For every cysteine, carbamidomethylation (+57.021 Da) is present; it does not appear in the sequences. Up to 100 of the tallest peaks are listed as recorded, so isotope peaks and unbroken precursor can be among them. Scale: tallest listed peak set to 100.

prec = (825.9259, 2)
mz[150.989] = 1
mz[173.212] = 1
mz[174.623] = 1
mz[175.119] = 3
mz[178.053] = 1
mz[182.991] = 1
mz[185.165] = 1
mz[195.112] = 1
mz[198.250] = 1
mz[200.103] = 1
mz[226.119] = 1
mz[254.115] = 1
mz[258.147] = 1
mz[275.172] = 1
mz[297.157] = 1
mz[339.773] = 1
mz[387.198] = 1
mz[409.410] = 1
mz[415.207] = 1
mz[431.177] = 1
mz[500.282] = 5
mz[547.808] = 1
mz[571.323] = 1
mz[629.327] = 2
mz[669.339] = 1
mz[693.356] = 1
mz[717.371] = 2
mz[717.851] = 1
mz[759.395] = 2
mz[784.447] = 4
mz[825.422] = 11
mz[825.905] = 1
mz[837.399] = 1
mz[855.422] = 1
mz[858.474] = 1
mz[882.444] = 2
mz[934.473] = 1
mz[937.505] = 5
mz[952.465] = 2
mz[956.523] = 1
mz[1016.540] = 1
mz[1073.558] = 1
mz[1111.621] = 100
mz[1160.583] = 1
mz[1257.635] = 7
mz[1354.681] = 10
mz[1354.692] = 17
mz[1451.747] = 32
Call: AGAPPPSGSAVSTAPQQK
Chance of being right: 0.99
Also possible: none in contention
PTMs: none; Molecular formula: C70H115N21O25; Share of listed intensity explained: 34%; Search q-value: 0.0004; Organism: Mus musculus; Order taken from the database: A1-A3, S9-A10, S12-T13, P15-Q16, Q17-K18
Identified fragments: 275.172 y2 +QK, 500.282 y4 +PQ, 571.323 y5 +A, 759.395 y7 +ST, 858.474 y8 +V, 1016.540 y10 +SA, 1073.558 y11 +G, 1160.583 y12 +S, 1257.635 y13 +P, 629.327 y13^2, 1354.692 y14 +P, 1451.747 y15 +P, 200.103 b3 +AGA, 297.157 b4 +P, 258.147 y2-NH3, 669.339 y14-NH3^2, 717.371 y15-H2O^2, 717.851 y15-NH3^2, 226.119 internal GAP

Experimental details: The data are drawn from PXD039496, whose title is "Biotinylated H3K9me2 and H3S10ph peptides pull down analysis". This sample is of Mus musculus origin. The proteins had been digested by trypsin. Note that the instrument was Orbitrap Fusion Lumos. Note that fragments of known charge are reported as if singly charged.